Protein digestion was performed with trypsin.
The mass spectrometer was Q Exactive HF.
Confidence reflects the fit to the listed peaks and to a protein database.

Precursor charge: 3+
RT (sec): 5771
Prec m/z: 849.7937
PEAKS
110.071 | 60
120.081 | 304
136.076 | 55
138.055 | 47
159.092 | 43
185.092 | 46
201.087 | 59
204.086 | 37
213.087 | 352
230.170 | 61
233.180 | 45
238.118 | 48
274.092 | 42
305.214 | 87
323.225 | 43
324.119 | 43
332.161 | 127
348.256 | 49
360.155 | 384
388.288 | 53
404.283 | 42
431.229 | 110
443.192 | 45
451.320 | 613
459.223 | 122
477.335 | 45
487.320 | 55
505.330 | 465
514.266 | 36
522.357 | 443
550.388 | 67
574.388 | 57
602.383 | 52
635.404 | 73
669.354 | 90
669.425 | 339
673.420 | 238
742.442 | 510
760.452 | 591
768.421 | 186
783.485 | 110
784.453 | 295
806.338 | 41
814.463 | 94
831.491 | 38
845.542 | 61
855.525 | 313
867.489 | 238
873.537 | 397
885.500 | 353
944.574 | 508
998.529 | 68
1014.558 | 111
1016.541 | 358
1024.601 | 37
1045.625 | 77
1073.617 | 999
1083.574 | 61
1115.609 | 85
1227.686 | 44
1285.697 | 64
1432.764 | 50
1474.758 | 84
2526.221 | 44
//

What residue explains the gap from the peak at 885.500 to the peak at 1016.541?
Delta = 131.041; match: methionine (M) (residue mass 131.040).

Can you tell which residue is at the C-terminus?
K, lysine.

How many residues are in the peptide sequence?
18 amino acid residues.

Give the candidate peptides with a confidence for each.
{"[TMTpro]-SLPASLAEPDFVMTDFAK[TMTpro]": 0.99}

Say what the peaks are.
1073.617 (b8), 451.320 (y1), 760.452 (b5), 742.442 (b5-H2O), 944.574 (b7), 505.330 (b2), 522.357 (y2), 873.537 (b6), 360.155 (PDF internal), 1016.541 (y6), 885.500 (y5), 213.087 (PD internal), 669.425 (y3), 855.525 (b6-H2O), 120.081 (imm. F), 784.453 (y4), 673.420 (b4), 867.489 (y5-H2O), 459.223 (PDFV internal), 305.214 (intact tag), 1115.609 (y7), 1474.758 (y10), 1045.625 (a8), 998.529 (y6-H2O), 1285.697 (b10), 845.542 (a6), 201.087 (AE internal), 574.388 (a3), 487.320 (b2-H2O), 602.383 (b3), 1432.764 (b11), 185.092 (PD-CO internal), 477.335 (a2)

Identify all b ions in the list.
b2, b3, b4, b5, b6, b7, b8, b10 and b11.

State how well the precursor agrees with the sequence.
Error +0.2 ppm vs. calculated m/z 849.7935.

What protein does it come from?
Ubiquitin-like modifier-activating enzyme 1 (Uba1, Q5U300), residues 305 to 322.

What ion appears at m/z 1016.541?
Identity of m/z 1016.541: y6 - the last 6 residues (MTDFAK), charge 1+.